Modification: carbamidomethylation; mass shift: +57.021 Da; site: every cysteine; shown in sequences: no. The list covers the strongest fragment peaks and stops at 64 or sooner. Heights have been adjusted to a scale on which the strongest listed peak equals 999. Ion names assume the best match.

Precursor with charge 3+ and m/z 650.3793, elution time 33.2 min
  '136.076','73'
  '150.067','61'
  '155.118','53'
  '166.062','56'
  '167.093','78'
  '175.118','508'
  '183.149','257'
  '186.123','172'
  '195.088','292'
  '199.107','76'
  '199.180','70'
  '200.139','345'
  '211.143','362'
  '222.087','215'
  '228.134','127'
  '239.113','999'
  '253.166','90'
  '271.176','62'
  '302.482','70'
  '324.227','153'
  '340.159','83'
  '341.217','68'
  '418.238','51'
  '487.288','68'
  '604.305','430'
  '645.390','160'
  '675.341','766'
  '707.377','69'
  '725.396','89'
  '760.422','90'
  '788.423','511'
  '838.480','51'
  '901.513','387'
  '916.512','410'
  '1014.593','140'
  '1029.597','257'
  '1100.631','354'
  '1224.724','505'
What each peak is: y1 175.118, PL-CO internal 183.149, GK internal 186.123, PL internal 211.143, b2 239.113, PLL internal 324.227, b3 340.159, y3 418.238, y5 604.305, y6 675.341, b7-H2O 707.377, b7 725.396, y7 788.423, y8 901.513, y9 1014.593, y11 1224.724
Matches:
- THTTGKVPLLLIAGEKDR (very high, 99%)
Chemical formula: C86H149N25O26 | Theoretical neutral mass: 1948.1106 Da | Share of listed intensity explained: 64% | Bond coverage: 10 of 17 | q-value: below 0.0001 | Measured neutral mass: 1948.116 Da | Stretches of unproven order: T1-H2, T4-V7, P8-L9, G14-E15, K16-D17
Probably co-isolated: AKAIGVDIGGTGIK, 2+, precursor 650.38. Ions: b2 200.139, b3 271.176, y7 645.390, y8 760.422, y10 916.512, y11 1029.597, y12 1100.631

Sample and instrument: The sample was taken from Microbacterium sp. Recorded for this sample: strain: HG3. Cleaved with trypsin. The spectra were recorded on Q Exactive HF.